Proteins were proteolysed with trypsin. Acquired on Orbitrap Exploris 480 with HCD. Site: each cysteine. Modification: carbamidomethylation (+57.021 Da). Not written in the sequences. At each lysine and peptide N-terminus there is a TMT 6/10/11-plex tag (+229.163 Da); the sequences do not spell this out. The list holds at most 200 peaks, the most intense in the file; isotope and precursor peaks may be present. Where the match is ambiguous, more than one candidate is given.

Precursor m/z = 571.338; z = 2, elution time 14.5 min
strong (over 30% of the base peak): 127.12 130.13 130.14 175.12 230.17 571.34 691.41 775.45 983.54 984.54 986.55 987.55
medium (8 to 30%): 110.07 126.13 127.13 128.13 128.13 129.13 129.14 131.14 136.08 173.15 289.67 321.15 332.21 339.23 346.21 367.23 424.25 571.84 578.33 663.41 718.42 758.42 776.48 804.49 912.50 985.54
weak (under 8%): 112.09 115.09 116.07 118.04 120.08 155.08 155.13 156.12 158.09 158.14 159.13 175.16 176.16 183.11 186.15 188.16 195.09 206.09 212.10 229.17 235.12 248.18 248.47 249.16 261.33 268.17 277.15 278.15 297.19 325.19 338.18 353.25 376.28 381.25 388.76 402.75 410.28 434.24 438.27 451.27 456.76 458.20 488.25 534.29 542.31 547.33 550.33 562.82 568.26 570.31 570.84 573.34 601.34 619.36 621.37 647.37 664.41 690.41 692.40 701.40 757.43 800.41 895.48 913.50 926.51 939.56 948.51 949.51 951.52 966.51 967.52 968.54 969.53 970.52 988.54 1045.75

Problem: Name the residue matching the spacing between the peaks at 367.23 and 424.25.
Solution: The peaks are 57.02 apart, matching glycine (G) with residue mass 57.02.

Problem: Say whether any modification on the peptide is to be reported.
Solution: No, nothing to report.

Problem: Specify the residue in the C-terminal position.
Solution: Arginine, written R.

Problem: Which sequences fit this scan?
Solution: HGPGLIYR
Confidence in the match: 99%

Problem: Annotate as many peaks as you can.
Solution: 110.07: immonium H, 112.09: immonium R-NH3, 126.13: reporter, 127.12: reporter, 127.13: reporter, 128.13: reporter, 128.13: reporter, 129.13: reporter, 129.14: reporter, 130.13: reporter, 130.14: reporter, 131.14: reporter, 136.08: immonium Y, 155.08: internal GP, 158.09: y1-NH3, 175.12: y1, 212.10: internal GPG, 230.17: cleaved tag, 249.16: internal IY-CO, 268.17: internal PGL, 277.15: internal IY, 289.67: b4++, 321.15: y2-NH3, 325.19: internal GPGL, 338.18: y2, 339.23: a1, 346.21: b5++, 367.23: b1, 381.25: internal PGLI, 402.75: b6++, 424.25: b2, 434.24: y3-NH3, 451.27: y3, 547.33: y4-NH3, 562.82: precursor-NH3++, 571.34: precursor++, 571.84: precursor++ isotope, 578.33: b4, 621.37: y5, 663.41: a5, 664.41: a5 isotope, 691.41: b5, 701.40: y6-NH3, 718.42: y6, 758.42: y7-NH3, 775.45: y7, 804.49: b6